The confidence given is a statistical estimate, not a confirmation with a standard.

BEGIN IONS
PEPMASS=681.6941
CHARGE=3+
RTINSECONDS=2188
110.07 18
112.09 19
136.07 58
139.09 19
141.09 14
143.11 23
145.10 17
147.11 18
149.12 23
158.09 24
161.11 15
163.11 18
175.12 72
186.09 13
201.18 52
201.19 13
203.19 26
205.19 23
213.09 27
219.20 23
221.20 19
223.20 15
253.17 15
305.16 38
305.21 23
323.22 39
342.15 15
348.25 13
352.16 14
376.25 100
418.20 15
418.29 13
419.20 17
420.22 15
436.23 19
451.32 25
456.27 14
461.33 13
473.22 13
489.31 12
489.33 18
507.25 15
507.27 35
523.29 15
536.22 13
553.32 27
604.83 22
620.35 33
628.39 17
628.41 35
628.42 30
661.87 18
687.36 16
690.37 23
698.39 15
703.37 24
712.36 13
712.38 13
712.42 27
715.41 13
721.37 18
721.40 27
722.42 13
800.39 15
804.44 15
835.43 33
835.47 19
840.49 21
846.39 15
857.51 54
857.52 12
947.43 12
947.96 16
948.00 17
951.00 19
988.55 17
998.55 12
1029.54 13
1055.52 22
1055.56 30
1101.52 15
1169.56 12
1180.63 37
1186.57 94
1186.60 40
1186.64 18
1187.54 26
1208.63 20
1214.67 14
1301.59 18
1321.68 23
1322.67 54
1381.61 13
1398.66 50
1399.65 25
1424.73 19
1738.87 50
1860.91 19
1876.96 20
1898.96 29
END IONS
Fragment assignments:
ion	m/z
y1+	175.12
y3+	436.23
y4+	507.27
y5+	620.35
y6+	721.40
y7+	835.43
y9+	1055.52
y10+	1186.57
y11+	1301.59
y12+	1398.66
b1+	376.25
b2+	489.33
b3++	323.22
b5+	857.51
b6+	988.55
b7++	523.29
b8+	1208.63
b8++	604.83
b9+	1322.67
b10++	712.36
b12++	804.44
y1-NH3+	158.09
y2-NH3+	305.16
y3-NH3+	419.20
y12-NH3+	1381.61
b3-NH3+	628.41
b5-NH3+	840.49
b10-H2O++	703.37
a1+	348.25
a2+	461.33
int. AN	186.09
int. PD	213.09
imm R-NH3	112.09
imm Y	136.07
Match: [iTRAQ8plex]-ALRPDMGYNTLANFR - 0.99
Modifications: an iTRAQ 8-plex tag on the N-terminus
Chemical formula: C83[13C]7H143N26[15N]O25S
Error: -3.4 ppm
Taxon: Felis catus
Neutral mass: 2042.060 Da
Order not fixed by the main ion series: N13-F14

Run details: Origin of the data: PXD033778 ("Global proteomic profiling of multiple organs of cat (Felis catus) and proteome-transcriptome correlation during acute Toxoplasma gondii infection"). Organism of origin: Felis catus. Sample conditions: time: 7 days post-infection. The enzyme used for digestion was trypsin. Mass spectrometer used: TripleTOF 5600.